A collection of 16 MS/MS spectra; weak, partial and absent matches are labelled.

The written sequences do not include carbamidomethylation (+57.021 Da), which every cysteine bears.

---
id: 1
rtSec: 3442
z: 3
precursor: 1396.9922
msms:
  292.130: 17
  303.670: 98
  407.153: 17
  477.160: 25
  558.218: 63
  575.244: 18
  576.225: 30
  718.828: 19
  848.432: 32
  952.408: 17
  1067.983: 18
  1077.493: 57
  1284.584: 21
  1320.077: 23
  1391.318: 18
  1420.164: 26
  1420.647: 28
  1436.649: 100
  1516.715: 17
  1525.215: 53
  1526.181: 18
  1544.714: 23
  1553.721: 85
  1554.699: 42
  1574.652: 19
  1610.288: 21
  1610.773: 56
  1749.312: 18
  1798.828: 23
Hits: no reliable match

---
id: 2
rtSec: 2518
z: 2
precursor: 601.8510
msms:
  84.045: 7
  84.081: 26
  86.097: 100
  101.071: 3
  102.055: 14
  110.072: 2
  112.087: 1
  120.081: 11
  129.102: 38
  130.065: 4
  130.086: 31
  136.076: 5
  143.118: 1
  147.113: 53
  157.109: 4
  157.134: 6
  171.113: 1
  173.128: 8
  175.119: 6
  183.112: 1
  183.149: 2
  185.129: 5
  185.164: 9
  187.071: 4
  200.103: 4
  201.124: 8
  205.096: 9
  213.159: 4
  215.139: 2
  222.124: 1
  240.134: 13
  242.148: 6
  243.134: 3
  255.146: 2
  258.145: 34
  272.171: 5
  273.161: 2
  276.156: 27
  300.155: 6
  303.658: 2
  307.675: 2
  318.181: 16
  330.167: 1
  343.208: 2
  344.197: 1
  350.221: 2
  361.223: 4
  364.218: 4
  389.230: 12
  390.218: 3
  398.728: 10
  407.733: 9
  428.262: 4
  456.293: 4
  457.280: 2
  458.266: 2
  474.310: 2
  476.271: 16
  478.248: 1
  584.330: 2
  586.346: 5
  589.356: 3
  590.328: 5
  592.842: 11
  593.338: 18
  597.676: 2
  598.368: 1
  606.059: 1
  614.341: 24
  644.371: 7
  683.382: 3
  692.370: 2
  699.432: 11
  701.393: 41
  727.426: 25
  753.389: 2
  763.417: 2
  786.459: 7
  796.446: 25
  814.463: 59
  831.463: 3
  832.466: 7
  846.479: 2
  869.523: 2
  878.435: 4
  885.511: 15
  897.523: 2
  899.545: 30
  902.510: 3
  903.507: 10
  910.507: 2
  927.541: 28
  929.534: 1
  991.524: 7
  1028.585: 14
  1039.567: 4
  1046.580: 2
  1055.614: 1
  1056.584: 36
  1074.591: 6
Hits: no confident match

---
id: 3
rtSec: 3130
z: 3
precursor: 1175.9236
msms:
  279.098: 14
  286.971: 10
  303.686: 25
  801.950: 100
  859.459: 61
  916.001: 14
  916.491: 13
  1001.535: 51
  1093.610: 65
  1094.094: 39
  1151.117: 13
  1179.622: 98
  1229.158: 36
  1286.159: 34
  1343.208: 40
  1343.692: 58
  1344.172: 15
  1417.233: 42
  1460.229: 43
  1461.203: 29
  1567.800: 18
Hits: no peptide assigned

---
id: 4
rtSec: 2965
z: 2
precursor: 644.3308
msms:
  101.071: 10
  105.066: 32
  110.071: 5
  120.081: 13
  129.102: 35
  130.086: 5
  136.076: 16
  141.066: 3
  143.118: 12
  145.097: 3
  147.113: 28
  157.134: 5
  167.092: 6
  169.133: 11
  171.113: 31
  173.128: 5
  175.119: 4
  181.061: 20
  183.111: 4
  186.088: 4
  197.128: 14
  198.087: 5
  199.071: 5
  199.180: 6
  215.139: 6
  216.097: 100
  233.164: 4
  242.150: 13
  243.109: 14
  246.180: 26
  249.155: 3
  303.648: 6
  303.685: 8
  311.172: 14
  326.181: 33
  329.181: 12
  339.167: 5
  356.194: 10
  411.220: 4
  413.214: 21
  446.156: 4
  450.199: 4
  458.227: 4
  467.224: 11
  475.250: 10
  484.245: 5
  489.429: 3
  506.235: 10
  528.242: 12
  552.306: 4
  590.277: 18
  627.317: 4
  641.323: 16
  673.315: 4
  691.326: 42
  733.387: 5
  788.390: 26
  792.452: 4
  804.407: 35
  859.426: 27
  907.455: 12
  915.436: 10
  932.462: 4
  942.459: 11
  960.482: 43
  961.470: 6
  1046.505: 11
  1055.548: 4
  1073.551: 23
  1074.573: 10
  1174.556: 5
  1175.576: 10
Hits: no peptide assigned

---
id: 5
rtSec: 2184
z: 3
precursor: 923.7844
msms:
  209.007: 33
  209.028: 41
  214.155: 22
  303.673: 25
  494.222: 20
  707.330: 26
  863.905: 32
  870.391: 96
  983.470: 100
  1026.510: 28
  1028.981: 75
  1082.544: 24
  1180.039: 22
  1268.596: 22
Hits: no peptide assigned

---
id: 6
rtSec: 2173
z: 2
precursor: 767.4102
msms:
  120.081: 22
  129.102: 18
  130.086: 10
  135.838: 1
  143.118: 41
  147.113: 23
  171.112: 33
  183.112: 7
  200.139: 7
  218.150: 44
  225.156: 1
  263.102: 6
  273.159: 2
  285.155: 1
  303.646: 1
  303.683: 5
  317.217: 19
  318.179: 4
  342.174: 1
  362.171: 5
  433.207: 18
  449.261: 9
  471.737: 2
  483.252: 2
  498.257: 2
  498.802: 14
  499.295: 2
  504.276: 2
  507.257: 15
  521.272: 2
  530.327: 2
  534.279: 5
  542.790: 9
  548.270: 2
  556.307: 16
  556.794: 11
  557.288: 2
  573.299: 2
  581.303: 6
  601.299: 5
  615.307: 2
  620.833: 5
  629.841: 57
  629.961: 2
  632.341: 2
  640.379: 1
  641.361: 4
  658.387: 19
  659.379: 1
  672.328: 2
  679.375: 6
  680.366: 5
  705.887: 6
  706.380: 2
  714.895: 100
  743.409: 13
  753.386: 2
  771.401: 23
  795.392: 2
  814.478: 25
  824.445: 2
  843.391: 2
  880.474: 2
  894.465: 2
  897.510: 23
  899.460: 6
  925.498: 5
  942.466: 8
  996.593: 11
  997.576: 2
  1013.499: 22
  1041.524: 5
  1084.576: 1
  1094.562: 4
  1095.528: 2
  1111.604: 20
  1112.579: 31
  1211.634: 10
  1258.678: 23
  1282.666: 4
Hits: no peptide assigned

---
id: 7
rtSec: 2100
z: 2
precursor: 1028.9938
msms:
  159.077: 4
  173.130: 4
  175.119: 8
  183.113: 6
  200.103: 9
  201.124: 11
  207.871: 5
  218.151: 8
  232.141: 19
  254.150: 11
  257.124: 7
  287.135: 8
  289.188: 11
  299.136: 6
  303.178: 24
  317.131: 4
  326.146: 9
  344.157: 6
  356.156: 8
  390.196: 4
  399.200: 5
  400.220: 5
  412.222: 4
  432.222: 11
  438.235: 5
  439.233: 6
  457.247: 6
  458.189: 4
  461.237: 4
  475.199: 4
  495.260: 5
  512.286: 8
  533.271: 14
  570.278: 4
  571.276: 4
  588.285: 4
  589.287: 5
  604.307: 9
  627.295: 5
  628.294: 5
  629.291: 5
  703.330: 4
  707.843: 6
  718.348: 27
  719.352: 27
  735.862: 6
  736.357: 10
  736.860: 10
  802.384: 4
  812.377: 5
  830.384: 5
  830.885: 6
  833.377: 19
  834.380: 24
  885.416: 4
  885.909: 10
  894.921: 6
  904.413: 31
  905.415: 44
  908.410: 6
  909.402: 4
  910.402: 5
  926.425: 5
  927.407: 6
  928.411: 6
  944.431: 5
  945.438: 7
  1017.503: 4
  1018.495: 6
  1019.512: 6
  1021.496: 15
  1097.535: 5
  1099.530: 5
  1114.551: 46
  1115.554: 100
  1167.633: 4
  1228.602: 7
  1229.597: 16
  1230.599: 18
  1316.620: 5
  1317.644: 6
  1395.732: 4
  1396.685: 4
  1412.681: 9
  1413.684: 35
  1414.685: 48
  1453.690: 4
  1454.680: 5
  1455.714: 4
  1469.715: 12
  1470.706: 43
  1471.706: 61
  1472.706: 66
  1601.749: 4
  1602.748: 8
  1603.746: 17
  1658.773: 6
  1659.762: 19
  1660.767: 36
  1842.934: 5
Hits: {"LSAQGMGPSNPIADNATEAGR": "high"}
Modifications: none
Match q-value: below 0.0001
Interpreted peaks: 175.12 is y1 | 232.14 is y2 | 303.18 is y3 | 432.22 is y4 | 533.27 is y5 | 604.31 is y6 | 718.35 is y7 | 833.38 is y8 | 904.41 is y9 | 1017.50 is y10 | 1114.55 is y11 | 1228.60 is y12 | 1412.68 is y14 | 1469.72 is y15 | 201.12 is b2 | 400.22 is b4 | 457.25 is b5 | 588.29 is b6 | 1453.69 is b15 | 1097.54 is y11-NH3 | 183.11 is b2-H2O | 254.15 is b3-H2O | 439.23 is b5-H2O | 570.28 is b6-H2O | 627.30 is b7-H2O | 173.13 is a2 | 257.12 is int(AQG) | 287.14 is int(SAQ) | 299.14 is int(PSN) | 317.13 is int(QGM) | 344.16 is int(SAQG) | 356.16 is int(GPSN) | 412.22 is int(SNPI)

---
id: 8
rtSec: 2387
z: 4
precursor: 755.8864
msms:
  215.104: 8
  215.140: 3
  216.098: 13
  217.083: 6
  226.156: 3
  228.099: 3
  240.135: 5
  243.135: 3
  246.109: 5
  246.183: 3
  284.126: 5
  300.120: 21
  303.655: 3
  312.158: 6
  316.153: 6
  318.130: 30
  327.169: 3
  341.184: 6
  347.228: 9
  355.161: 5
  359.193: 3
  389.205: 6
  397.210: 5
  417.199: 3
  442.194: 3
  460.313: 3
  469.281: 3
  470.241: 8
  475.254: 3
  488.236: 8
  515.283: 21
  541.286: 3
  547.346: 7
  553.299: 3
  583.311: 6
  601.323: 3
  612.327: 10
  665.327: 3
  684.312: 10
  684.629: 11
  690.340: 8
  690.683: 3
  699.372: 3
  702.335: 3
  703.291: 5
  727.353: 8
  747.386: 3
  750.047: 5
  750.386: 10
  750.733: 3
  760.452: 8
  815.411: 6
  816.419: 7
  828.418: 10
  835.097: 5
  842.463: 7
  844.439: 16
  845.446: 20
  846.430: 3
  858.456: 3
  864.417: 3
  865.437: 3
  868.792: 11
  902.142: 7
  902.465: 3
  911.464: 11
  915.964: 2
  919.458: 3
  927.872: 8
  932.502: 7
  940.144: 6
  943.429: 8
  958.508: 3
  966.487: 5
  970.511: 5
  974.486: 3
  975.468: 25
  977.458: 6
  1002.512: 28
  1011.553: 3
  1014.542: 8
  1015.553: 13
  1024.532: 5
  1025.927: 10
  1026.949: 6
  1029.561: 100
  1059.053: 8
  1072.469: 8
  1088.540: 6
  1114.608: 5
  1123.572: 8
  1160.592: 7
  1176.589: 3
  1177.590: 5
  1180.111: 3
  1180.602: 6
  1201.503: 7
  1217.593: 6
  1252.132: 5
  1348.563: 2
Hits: {"TTDVTGSIELPKDKEM(ox)VMPGDNVSITVK": "medium", "TTDVTGSIELPKDKEMVM(ox)PGDNVSITVK": "very low"}
Interpreted peaks, assuming the first: 246.18 is y2 | 347.23 is y3 | 460.31 is y4 | 547.35 is y5 | 760.45 is y7 | 932.50 is y9 | 1029.56 is y10 | 515.28 is y10^2 | 1160.59 is y11 | 1002.51 is y18^2 | 1059.05 is y19^2 | 1123.57 is y20^2 | 1180.11 is y21^2 | 1252.13 is y23^2 | 835.10 is y23^3 | 868.79 is y24^3 | 940.14 is y26^3 | 318.13 is b3 | 417.20 is b4 | 858.46 is y8-NH3 | 1011.55 is y10-H2O | 970.51 is y18-CH4SO^2 | 300.12 is b3-H2O | 389.21 is a4 | 228.10 is int(TGS-H2O) | 246.11 is int(TGS) | 316.15 is int(TDV) | 341.18 is int(PKD) | 359.19 is int(TGSI) | 469.28 is int(PKDK)

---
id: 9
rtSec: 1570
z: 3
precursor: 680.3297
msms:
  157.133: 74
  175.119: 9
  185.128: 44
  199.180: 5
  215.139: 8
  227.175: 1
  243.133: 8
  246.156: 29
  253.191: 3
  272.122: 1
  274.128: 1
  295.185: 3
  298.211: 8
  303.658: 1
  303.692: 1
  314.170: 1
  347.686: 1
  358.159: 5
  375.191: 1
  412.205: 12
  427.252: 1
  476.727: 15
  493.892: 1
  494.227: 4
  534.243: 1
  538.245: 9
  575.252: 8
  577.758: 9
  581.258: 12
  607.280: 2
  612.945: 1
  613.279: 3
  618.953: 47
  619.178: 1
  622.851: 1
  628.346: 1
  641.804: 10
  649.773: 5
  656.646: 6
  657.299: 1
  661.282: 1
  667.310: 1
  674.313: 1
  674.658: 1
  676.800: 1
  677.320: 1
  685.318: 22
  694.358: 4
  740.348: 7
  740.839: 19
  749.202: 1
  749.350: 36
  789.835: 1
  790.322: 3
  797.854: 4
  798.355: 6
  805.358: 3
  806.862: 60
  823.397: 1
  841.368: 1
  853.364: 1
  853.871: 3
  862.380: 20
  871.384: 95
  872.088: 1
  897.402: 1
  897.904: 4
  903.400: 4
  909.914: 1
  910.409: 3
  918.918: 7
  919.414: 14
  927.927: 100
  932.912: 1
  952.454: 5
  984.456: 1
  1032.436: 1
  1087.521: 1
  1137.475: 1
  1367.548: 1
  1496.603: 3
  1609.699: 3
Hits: {"AIVEDQSKSEEERYEAR": "fairly high"}
Modifications: none
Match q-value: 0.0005
Interpreted peaks: 175.12 is y1 | 246.16 is y2 | 694.36 is y5 | 347.69 is y5^2 | 823.40 is y6 | 412.21 is y6^2 | 952.45 is y7 | 476.73 is y7^2 | 927.93 is y15^2 | 618.95 is y15^3 | 984.46 is y16^2 | 656.65 is y16^3 | 185.13 is b2 | 1087.52 is b10 | 897.40 is b15^2 | 1609.70 is y13-NH3 | 805.36 is y13-NH3^2 | 918.92 is y15-H2O^2 | 919.41 is y15-NH3^2 | 157.13 is a2 | 674.31 is precursor-H2O^3 | 674.66 is precursor-NH3^3

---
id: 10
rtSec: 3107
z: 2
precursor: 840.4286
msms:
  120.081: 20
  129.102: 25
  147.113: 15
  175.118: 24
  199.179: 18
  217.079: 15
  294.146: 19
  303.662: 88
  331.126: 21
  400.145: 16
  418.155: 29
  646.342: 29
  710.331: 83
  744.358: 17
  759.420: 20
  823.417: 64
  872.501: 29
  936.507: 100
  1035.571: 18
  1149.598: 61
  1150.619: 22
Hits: no confident match

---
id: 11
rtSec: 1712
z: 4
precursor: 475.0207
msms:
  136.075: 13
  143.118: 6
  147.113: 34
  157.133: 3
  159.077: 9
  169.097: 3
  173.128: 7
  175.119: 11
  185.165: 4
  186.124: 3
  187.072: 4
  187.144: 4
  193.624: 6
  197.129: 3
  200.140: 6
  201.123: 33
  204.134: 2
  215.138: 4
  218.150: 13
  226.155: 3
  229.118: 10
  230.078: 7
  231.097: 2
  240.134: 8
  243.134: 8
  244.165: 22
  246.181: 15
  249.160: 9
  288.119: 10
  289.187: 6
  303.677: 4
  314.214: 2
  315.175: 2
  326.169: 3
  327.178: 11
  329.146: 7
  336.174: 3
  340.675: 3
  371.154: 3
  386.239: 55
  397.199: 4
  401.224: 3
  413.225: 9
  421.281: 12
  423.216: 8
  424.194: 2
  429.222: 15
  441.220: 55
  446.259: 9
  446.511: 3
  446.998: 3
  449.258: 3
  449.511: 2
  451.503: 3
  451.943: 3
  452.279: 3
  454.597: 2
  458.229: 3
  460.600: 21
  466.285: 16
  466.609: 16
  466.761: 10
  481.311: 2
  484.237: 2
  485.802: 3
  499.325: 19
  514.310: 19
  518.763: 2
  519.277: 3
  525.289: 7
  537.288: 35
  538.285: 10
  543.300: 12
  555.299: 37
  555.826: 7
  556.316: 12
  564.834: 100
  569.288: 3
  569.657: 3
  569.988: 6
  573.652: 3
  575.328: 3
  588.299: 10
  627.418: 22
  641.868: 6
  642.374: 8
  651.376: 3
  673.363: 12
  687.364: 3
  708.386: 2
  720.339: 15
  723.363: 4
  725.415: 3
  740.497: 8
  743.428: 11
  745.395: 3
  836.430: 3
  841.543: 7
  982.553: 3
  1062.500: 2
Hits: none found

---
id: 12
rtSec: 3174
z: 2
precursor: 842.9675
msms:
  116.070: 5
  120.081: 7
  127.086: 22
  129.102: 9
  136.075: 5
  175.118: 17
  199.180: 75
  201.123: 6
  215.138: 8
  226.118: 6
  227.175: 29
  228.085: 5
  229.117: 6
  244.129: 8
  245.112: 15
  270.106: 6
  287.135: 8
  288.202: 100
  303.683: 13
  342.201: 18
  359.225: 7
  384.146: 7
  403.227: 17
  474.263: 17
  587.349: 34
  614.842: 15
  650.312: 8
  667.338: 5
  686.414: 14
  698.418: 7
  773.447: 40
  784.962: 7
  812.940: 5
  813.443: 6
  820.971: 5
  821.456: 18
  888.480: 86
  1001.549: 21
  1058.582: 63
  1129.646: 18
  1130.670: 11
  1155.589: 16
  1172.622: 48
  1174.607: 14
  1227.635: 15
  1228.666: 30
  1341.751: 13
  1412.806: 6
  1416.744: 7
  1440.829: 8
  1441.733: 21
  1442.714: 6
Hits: unidentified

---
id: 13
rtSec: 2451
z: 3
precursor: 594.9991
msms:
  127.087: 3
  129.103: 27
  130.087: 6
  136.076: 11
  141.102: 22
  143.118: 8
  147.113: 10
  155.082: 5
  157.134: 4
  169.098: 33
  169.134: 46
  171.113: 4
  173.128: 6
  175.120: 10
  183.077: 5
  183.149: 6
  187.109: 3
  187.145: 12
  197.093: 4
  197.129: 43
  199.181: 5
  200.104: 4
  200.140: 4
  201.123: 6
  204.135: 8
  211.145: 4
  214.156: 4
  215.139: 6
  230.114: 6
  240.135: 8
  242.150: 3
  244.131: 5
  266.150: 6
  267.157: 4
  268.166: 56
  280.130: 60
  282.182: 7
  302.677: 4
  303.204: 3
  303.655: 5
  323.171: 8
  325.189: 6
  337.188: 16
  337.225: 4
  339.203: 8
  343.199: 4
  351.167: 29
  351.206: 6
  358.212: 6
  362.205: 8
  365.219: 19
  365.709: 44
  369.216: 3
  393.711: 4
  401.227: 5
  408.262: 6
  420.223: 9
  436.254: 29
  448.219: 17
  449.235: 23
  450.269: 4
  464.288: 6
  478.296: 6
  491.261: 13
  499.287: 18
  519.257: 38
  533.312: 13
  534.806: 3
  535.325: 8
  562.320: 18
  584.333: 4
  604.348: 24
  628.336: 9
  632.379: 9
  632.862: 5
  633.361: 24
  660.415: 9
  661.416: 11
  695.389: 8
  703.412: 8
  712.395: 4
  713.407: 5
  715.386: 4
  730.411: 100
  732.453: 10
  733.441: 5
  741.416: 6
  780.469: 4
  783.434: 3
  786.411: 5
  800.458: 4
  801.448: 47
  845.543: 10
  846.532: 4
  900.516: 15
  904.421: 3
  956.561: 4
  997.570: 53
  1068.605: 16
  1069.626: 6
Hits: no peptide assigned

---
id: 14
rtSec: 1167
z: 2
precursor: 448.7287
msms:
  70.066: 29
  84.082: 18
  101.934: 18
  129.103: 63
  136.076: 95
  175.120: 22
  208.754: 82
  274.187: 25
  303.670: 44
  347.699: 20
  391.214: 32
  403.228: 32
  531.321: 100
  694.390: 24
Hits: {"DSYKEVR": "high"}
Modifications: none
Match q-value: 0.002
Interpreted peaks: 175.12 is y1 | 274.19 is y2 | 403.23 is y3 | 531.32 is y4 | 694.39 is y5 | 347.70 is y5^2 | 391.21 is y6^2 | 84.08 is immonium K-NH3 | 136.08 is immonium Y

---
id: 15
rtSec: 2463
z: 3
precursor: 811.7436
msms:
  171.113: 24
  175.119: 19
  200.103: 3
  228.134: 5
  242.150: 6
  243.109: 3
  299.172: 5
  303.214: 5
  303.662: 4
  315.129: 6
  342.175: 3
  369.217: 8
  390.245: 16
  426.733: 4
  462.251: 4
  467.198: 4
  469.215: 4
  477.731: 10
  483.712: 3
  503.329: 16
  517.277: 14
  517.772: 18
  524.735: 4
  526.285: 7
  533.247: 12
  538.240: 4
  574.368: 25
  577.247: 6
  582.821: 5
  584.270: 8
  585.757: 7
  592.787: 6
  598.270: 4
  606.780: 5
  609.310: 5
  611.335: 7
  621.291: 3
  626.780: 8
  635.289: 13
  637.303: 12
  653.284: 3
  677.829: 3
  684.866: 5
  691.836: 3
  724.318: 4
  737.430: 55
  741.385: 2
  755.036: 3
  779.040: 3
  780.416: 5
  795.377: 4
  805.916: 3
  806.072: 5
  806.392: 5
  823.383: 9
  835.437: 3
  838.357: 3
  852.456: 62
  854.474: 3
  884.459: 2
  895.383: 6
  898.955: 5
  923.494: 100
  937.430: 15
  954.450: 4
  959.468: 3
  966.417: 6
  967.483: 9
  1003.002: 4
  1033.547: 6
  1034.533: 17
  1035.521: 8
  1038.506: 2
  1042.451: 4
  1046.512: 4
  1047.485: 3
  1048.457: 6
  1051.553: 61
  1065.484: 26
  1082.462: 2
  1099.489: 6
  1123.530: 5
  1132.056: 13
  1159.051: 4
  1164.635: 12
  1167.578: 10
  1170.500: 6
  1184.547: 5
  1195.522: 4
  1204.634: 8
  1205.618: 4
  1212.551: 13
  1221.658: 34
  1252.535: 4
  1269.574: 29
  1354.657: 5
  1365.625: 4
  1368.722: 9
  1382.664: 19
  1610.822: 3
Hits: unknown

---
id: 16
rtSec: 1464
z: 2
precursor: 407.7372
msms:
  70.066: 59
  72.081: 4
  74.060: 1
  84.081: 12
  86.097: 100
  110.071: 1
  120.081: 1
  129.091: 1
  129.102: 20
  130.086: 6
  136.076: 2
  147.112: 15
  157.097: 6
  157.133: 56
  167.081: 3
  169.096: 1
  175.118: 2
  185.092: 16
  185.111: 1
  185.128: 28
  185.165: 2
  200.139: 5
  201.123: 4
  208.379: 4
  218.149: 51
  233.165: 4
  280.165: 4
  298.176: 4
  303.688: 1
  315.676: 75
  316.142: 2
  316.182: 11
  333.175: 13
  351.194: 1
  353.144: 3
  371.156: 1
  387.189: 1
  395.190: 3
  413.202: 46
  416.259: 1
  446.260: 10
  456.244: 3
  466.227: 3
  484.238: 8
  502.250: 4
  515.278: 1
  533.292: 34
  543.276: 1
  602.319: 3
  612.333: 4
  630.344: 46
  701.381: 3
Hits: {"LAPSIDAK": "low", "LAPSLDAK": "low"}
Interpreted peaks, assuming the first: 147.11 is y1 | 218.15 is y2 | 333.18 is y3 | 446.26 is y4 | 533.29 is y5 | 630.34 is y6 | 315.68 is y6^2 | 701.38 is y7 | 351.19 is y7^2 | 185.13 is b2 | 129.10 is y1-H2O | 130.09 is y1-NH3 | 200.14 is y2-H2O | 201.12 is y2-NH3 | 515.28 is y5-H2O | 612.33 is y6-H2O | 157.13 is a2 | 157.10 is int(PS-CO) | 167.08 is int(PS-H2O) | 169.10 is int(AP) | 185.09 is int(PS) | 280.17 is int(PSI-H2O) | 298.18 is int(PSI) | 387.19 is int(SIDA) | 413.20 is int(PSID) | 484.24 is int(PSIDA) | 70.07 is immonium P | 84.08 is immonium K-NH3 | 86.10 is immonium L/I

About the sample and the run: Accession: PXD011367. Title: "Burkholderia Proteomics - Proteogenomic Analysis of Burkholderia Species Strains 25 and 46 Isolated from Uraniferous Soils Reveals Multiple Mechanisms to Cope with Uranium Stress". Derived from Burkholderia sp. H5.7(2011). Sample details: strain: SRS-46; genome: SAMN08567954; material: cells; treatment: uranyl nitrate; dose: 1000 µM uranium; time: 1 day; medium: 4 M medium with 0.04% yeast extract. Proteolytic enzyme: trypsin. Instrument used: Q Exactive.